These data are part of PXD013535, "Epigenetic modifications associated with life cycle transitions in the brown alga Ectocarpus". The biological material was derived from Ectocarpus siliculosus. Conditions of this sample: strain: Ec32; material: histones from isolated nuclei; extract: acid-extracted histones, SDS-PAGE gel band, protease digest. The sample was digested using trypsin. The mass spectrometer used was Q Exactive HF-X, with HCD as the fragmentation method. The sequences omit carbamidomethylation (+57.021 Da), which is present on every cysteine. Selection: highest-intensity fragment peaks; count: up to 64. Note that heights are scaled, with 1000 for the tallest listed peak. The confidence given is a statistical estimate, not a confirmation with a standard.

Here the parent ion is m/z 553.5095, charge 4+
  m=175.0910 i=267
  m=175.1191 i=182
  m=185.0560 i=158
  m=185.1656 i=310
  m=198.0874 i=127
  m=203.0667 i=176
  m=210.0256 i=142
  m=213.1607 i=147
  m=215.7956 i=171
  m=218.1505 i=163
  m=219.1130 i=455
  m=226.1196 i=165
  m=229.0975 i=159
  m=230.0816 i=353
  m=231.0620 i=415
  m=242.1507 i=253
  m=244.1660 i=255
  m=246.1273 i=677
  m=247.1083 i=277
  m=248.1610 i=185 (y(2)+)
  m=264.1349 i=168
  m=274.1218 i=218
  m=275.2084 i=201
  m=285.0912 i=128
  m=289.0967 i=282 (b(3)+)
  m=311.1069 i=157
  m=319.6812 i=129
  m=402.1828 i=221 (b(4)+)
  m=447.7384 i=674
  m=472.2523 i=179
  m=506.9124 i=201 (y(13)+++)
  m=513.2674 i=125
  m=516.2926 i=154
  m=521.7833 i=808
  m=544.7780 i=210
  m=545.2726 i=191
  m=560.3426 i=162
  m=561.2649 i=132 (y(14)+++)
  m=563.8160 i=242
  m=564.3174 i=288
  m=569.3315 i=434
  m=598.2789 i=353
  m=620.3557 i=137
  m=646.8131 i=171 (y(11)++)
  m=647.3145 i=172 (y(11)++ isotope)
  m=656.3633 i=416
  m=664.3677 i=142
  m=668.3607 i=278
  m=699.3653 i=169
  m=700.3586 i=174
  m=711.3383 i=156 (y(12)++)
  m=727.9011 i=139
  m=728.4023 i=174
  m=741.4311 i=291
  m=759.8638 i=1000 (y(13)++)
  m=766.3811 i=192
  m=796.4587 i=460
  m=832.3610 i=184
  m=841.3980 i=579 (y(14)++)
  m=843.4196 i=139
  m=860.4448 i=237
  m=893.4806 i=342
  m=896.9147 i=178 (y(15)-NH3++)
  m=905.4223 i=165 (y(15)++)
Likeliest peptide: GACLQYPEHTRESYEAATK
Assignment confidence: 90%
Other candidates: none
Mods: only the fixed ones; Monoisotopic mass: 2210.0062 Da; Error: +1.2 ppm; Protein's organism: Ectocarpus siliculosus; Precursor neutral mass: 2210.009 Da; Order taken from the database: G1-C3, H9-A17, T18-K19